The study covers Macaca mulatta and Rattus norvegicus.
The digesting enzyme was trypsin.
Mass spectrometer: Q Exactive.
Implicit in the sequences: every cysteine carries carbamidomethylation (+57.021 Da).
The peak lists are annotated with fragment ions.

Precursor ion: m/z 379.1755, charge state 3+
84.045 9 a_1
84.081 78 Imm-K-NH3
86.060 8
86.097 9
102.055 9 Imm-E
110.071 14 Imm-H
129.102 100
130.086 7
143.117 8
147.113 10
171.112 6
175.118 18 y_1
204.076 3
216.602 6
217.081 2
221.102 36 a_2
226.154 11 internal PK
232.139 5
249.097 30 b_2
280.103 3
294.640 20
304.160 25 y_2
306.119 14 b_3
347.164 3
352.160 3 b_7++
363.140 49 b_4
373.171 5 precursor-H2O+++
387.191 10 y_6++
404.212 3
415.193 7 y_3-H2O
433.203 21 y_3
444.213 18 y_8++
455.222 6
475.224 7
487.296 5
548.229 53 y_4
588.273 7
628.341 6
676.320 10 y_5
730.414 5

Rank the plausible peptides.
1) [-17.0265]-QHGGPKDEER, probability 0.99